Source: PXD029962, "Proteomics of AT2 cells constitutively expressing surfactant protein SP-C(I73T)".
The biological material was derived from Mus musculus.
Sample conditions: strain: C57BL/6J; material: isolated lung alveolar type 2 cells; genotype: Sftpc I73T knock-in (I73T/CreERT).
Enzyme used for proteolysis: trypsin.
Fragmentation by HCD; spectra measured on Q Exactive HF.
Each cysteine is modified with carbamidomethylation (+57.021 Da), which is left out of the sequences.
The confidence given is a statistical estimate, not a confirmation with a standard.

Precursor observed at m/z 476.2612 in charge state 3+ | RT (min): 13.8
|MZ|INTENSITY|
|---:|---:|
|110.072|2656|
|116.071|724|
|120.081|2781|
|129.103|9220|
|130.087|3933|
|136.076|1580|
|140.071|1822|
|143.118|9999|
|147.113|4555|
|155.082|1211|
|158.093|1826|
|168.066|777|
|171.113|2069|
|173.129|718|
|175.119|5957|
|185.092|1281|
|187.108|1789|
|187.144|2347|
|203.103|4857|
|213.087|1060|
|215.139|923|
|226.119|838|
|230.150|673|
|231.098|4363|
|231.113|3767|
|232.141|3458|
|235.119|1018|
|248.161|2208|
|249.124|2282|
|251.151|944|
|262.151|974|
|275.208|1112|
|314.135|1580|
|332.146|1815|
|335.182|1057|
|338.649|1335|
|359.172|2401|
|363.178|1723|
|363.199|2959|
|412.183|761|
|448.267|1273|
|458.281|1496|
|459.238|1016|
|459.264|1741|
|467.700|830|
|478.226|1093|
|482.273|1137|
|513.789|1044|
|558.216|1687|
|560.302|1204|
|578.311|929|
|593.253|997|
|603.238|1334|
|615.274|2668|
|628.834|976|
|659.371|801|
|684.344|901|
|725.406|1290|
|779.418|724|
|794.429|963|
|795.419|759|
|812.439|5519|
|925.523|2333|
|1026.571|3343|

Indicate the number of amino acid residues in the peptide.
13 residues long.

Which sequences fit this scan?
AVTETLSSRPHTK (confidence 0.99)

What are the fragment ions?
110.072 (imm H) | 116.071 (y2-17^2+) | 129.103 (y1-18) | 130.087 (y1-17) | 143.118 (a2) | 147.113 (y1) | 171.113 (b2) | 230.150 (y2-18) | 248.161 (y2) | 314.135 (int(TET-18)) | 332.146 (int(TET)) | 482.273 (y4) | 513.789 (y9^2+) | 578.311 (y10^2+) | 628.834 (y11^2+) | 725.406 (y6) | 794.429 (y7-18) | 795.419 (y7-17) | 812.439 (y7) | 925.523 (y8) | 1026.571 (y9)

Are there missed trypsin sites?
The peptide contains none.

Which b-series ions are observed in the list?
b2.

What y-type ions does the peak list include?
y1, y2, y4, y6, y7, y8, y9, y10 and y11.